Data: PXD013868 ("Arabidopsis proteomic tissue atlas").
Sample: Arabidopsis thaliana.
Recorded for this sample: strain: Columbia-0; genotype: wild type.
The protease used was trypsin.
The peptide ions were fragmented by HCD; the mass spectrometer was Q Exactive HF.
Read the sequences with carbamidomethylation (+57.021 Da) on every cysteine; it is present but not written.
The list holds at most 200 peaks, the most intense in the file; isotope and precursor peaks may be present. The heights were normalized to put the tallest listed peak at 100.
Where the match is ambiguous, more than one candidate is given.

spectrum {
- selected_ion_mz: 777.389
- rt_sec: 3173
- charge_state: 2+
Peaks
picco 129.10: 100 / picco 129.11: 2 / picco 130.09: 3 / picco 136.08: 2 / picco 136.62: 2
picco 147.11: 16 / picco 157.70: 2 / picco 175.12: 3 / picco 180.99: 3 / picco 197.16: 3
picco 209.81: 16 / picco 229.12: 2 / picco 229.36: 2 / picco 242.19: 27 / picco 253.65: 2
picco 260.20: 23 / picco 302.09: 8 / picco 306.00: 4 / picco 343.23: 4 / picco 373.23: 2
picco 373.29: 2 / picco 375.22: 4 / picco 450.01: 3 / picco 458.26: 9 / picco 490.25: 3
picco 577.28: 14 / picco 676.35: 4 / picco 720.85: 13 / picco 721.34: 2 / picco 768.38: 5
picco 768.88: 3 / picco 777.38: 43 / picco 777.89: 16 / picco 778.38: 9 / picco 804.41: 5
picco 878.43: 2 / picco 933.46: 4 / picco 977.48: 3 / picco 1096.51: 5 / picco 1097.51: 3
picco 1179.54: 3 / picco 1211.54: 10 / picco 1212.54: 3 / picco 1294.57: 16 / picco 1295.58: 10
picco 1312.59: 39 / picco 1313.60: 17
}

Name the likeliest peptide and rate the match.
LKTDYEQVSDDIK
Confidence in the match: almost certain

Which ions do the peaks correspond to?
mz,ion
129.10,y(1)-H2O+
777.38,p++
1312.59,y(11)+
242.19,b(2)+
260.20,y(2)+
1313.60,y(11)+ isotope
1294.57,b(11)+
147.11,y(1)+
777.89,p++ isotope
577.28,y(5)+
720.85,y(12)++
1211.54,y(10)+
1295.58,b(11)+ isotope
458.26,b(4)+
768.38,p-H2O++
1096.51,y(9)+
804.41,y(7)+
676.35,y(6)+
375.22,y(3)+
933.46,y(8)+
343.23,b(3)+
1212.54,y(10)+ isotope
1097.51,y(9)+ isotope
490.25,y(4)+
130.09,y(1)-NH3+
977.48,b(8)+
768.88,p-H2O++ isotope
1179.54,b(10)+
878.43,b(7)+
229.12,int(DI)
136.08,immonium Y